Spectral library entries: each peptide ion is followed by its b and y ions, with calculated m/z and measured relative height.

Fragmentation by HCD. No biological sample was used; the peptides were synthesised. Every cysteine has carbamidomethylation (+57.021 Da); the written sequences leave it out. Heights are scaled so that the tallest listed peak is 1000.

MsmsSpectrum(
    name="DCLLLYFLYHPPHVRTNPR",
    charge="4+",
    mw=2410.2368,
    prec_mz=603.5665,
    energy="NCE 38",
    peakList={175.119: (241, "y1"), 276.065: (484, "b2"), 389.149: (160, "b3"), 487.262: (236, "y4"), 488.775: (70, "y8 2+"), 537.302: (1000, "y9 2+"), 545.295: (68, "y13 3+"), 605.831: (282, "y10 2+"), 687.363: (366, "y11 2+"), 743.905: (428, "y12 2+"), 817.439: (428, "y13 2+"), 898.971: (384, "y14 2+"), 955.513: (188, "y15 2+")}
)

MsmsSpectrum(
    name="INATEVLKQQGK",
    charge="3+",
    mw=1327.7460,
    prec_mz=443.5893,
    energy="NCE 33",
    peakList={147.113: (123, "y1"), 204.134: (283, "y2"), 228.134: (258, "b2"), 294.677: (41, "y5 2+"), 299.171: (25, "b3"), 332.193: (194, "y3"), 351.219: (81, "y6 2+"), 400.753: (217, "y7 2+"), 460.251: (409, "y4"), 465.274: (240, "y8 2+"), 515.798: (631, "y9 2+"), 551.317: (640, "y10 2+"), 588.346: (794, "y5"), 591.828: (43, "b11 2+"), 608.338: (566, "y11 2+"), 628.330: (18, "b6"), 701.430: (1000, "y6"), 800.499: (708, "y7"), 929.541: (445, "y8"), 1030.589: (371, "y9")}
)

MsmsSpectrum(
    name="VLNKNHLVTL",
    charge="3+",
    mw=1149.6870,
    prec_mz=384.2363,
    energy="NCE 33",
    peakList={132.102: (1000, "y1"), 213.160: (195, "b2"), 233.150: (252, "y2"), 353.703: (248, "b6 2+"), 410.245: (130, "b7 2+"), 706.399: (541, "b6"), 819.484: (179, "b7")}
)

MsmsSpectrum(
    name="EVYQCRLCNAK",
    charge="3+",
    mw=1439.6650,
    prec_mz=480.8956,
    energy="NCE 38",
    peakList={147.113: (1000, "y1"), 218.150: (577, "y2"), 229.118: (94, "b2"), 332.193: (211, "y3"), 381.208: (128, "y6 2+"), 461.223: (787, "y7 2+"), 492.223: (287, "y4"), 525.253: (750, "y8 2+"), 605.308: (208, "y5"), 606.784: (714, "y9 2+"), 656.318: (26, "y10 2+"), 761.409: (136, "y6"), 921.439: (586, "y7"), 1049.498: (160, "y8")}
)

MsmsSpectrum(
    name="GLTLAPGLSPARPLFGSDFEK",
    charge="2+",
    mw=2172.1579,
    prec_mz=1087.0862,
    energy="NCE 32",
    peakList={171.113: (45, "b2"), 272.160: (380, "b3"), 385.245: (64, "b4"), 423.224: (63, "y3"), 456.282: (107, "b5"), 682.304: (63, "y6"), 829.373: (53, "y7"), 859.449: (1000, "y16 2+"), 894.968: (280, "y17 2+"), 951.510: (236, "y18 2+"), 1002.033: (138, "y19 2+"), 1363.700: (139, "y12"), 1450.733: (194, "y13"), 1620.838: (55, "y15"), 1717.891: (521, "y16")}
)

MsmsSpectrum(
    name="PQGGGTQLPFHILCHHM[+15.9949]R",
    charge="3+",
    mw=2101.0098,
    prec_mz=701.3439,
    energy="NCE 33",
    peakList={175.119: (473, "y1"), 226.119: (1000, "b2"), 230.110: (101, "y3 2+"), 283.140: (195, "b3"), 322.154: (50, "y2"), 459.213: (77, "y3"), 498.231: (55, "b6"), 560.269: (183, "y8 2+"), 560.780: (329, "b11 2+"), 596.272: (78, "y4"), 626.289: (215, "b7"), 682.329: (481, "y10 2+"), 738.871: (221, "y11 2+"), 739.373: (362, "b8"), 756.303: (250, "y5"), 869.387: (503, "y6"), 910.446: (103, "y15 2+"), 938.957: (932, "y16 2+"), 982.471: (222, "y7"), 983.495: (282, "b10"), 1002.986: (89, "y17 2+"), 1119.530: (103, "y8"), 1120.553: (93, "b11"), 1363.651: (332, "y10")}
)

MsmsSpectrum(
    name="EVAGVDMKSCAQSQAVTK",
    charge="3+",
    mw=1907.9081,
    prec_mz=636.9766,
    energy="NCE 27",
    peakList={147.113: (89, "y1"), 229.118: (130, "b2"), 248.160: (72, "y2"), 300.155: (35, "b3"), 347.229: (28, "y3"), 381.211: (36, "y7 2+"), 418.266: (45, "y4"), 546.325: (24, "y5"), 604.309: (191, "y11 2+"), 633.357: (150, "y6"), 669.829: (250, "y12 2+"), 727.342: (833, "y13 2+"), 761.415: (64, "y7"), 776.877: (190, "y14 2+"), 805.387: (564, "y15 2+"), 832.452: (49, "y8"), 840.906: (1000, "y16 2+"), 890.440: (31, "y17 2+"), 992.483: (48, "y9"), 1079.515: (157, "y10")}
)